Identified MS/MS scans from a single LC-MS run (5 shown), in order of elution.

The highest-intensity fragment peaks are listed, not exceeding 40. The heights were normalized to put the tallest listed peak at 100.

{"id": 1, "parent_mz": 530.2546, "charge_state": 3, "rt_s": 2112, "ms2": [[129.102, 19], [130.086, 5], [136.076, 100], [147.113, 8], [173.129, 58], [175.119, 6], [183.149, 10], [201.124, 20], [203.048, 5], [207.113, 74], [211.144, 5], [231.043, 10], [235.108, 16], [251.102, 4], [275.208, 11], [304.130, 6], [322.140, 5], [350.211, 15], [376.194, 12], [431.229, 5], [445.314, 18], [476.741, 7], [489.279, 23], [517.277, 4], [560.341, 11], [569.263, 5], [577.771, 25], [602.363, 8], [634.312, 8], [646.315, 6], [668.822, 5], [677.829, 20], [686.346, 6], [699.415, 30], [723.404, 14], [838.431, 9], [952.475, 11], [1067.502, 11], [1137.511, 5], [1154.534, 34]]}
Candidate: AYSLSDNDYDGIKK
Match confidence: 0.99
Calculated monoisotopic mass: 1587.7417 Da | Bond coverage: 11 of 13 | Observed mass: 1587.742 Da | Order not fixed by the main ion series: A1-Y2, G11-I12
Fragment assignments:
m/z 129.102: y1-18
m/z 130.086: y1-17
m/z 136.076: Y immonium
m/z 147.113: y1
m/z 173.129: internal-SL-28
m/z 201.124: internal-SL
m/z 207.113: a2
m/z 235.108: b2
m/z 251.102: internal-YS
m/z 275.208: y2
m/z 304.130: b3-18
m/z 322.140: b3
m/z 445.314: y4
m/z 476.741: y8^2+
m/z 560.341: y5
m/z 577.771: y10^2+
m/z 634.312: y11^2+
m/z 668.822: y12-18^2+
m/z 677.829: y12^2+
m/z 723.404: y6
m/z 838.431: y7
m/z 952.475: y8
m/z 1067.502: y9
m/z 1137.511: y10-17
m/z 1154.534: y10

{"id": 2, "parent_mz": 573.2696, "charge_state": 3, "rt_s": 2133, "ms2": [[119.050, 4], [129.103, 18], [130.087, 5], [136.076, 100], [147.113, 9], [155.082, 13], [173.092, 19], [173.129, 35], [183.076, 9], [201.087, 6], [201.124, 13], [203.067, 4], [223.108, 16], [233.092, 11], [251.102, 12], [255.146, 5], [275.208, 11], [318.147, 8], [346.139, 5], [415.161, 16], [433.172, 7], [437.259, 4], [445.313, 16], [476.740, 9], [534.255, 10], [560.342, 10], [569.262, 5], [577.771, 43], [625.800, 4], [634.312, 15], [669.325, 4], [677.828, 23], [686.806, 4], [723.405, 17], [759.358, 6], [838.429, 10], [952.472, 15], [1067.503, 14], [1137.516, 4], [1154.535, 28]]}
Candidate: EAYSLSDNDYDGIKK
Match confidence: 0.99
Calculated monoisotopic mass: 1716.7843 Da | Bond coverage: 12 of 14 | Observed mass: 1716.787 Da | Order not fixed by the main ion series: E1-A2, G12-I13
Fragment assignments:
m/z 129.103: y1-18
m/z 130.087: y1-17
m/z 136.076: Y immonium
m/z 147.113: y1
m/z 173.092: a2
m/z 173.129: internal-SL-28
m/z 183.076: b2-18
m/z 201.087: b2
m/z 201.124: internal-SL
m/z 203.067: internal-SD
m/z 223.108: internal-YS-28
m/z 233.092: internal-YS-18
m/z 251.102: internal-YS
m/z 275.208: y2
m/z 346.139: b3-18
m/z 433.172: b4-18
m/z 445.313: y4
m/z 476.740: y8^2+
m/z 534.255: y9^2+
m/z 560.342: y5
m/z 569.262: y10-17^2+
m/z 577.771: y10^2+
m/z 625.800: y11-17^2+
m/z 634.312: y11^2+
m/z 677.828: y12^2+
m/z 723.405: y6
m/z 759.358: y13^2+
m/z 838.429: y7
m/z 952.472: y8
m/z 1067.503: y9
m/z 1137.516: y10-17
m/z 1154.535: y10

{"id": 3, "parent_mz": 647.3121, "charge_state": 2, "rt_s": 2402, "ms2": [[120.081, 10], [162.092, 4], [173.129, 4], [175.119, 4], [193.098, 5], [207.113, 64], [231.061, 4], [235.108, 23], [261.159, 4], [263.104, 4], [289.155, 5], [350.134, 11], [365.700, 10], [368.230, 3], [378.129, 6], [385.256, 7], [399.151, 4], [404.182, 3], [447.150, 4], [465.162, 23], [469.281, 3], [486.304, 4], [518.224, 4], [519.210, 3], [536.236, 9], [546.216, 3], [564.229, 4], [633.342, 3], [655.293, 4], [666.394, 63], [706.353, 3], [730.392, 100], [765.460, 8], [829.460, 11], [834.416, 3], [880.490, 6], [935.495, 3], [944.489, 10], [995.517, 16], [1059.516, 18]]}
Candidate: SFDDVPM(+15.99)TPLR
Match confidence: 0.99
Calculated monoisotopic mass: 1292.6071 Da | Bond coverage: 8 of 10 | Observed mass: 1292.610 Da | Order not fixed by the main ion series: S1-F2, P9-L10
Fragment assignments:
m/z 120.081: F immonium
m/z 175.119: y1
m/z 207.113: a2
m/z 231.061: internal-DD
m/z 235.108: b2
m/z 263.104: internal-FD
m/z 350.134: b3
m/z 365.700: y6^2+
m/z 368.230: y3-17
m/z 378.129: internal-FDD
m/z 385.256: y3
m/z 447.150: b4-18
m/z 465.162: b4
m/z 469.281: y4-17
m/z 486.304: y4
m/z 536.236: a5
m/z 546.216: b5-18
m/z 564.229: b5
m/z 633.342: y5
m/z 666.394: y6-64
m/z 730.392: y6
m/z 765.460: y7-64
m/z 829.460: y7
m/z 880.490: y8-64
m/z 944.489: y8
m/z 995.517: y9-64
m/z 1059.516: y9

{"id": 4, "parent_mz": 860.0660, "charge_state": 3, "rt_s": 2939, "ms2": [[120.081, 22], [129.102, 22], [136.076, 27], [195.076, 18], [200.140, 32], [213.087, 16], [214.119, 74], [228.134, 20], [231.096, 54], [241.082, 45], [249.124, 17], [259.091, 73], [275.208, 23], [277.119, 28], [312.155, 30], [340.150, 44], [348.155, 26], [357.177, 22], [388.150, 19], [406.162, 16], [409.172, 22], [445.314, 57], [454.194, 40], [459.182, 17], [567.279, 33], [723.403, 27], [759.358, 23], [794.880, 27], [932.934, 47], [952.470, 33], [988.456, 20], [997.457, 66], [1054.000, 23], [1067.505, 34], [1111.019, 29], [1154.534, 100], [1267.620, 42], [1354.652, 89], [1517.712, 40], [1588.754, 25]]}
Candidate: EEVNIEFEAYSLSDNDYDGIKK
Match confidence: 0.99
Calculated monoisotopic mass: 2577.1759 Da | Bond coverage: 15 of 21 | Observed mass: 2577.176 Da | Order not fixed by the main ion series: F7-E8, N15-D16, Y17-D18, G19-I20
Fragment assignments:
m/z 120.081: F immonium
m/z 129.102: y1-18
m/z 136.076: Y immonium
m/z 200.140: internal-NI-28
m/z 214.119: internal-VN
m/z 228.134: internal-NI
m/z 231.096: a2
m/z 241.082: b2-18
m/z 249.124: internal-EF-28
m/z 259.091: b2
m/z 275.208: y2
m/z 277.119: internal-EF
m/z 340.150: b3-18
m/z 348.155: internal-FEA
m/z 357.177: internal-NIE
m/z 388.150: internal-EFE-18
m/z 406.162: internal-EFE
m/z 445.314: y4
m/z 454.194: b4-18
m/z 567.279: b5-18
m/z 723.403: y6
m/z 759.358: y13^2+
m/z 794.880: y14^2+
m/z 932.934: y16^2+
m/z 952.470: y8
m/z 988.456: y17-18^2+
m/z 997.457: y17^2+
m/z 1054.000: y18^2+
m/z 1067.505: y9
m/z 1111.019: y19^2+
m/z 1154.534: y10
m/z 1267.620: y11
m/z 1354.652: y12
m/z 1517.712: y13
m/z 1588.754: y14

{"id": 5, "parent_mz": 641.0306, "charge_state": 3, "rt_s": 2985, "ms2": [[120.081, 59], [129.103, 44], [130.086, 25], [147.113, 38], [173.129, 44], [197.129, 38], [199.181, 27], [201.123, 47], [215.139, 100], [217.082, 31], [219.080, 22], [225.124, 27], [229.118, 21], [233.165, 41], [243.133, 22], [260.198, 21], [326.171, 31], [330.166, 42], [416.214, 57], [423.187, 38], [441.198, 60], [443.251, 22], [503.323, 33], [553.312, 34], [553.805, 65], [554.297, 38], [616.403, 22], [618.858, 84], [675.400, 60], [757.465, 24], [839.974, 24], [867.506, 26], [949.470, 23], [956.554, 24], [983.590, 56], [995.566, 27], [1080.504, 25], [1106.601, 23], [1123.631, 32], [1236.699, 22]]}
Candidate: ELTDLLIQQNHIGSVIK
Match confidence: 0.99
Calculated monoisotopic mass: 1920.0680 Da | Bond coverage: 10 of 16 | Observed mass: 1920.070 Da | Order not fixed by the main ion series: E1-L2, T3-L5, N10-H11, G13-V15
Fragment assignments:
m/z 129.103: y1-18
m/z 130.086: y1-17
m/z 147.113: y1
m/z 201.123: internal-DL-28
m/z 215.139: a2
m/z 217.082: internal-TD
m/z 225.124: b2-18
m/z 229.118: internal-DL
m/z 243.133: b2
m/z 260.198: y2
m/z 326.171: b3-18
m/z 330.166: internal-LTD
m/z 441.198: b4-18
m/z 443.251: internal-LTDL
m/z 503.323: y5
m/z 553.312: y10-18^2+
m/z 553.805: y10-17^2+
m/z 616.403: y6
m/z 618.858: y11^2+
m/z 675.400: y12^2+
m/z 839.974: y15^2+
m/z 867.506: y8
m/z 995.566: y9
m/z 1106.601: y10-17
m/z 1123.631: y10
m/z 1236.699: y11

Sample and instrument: Derived from Homo sapiens. Acquired with HCD fragmentation.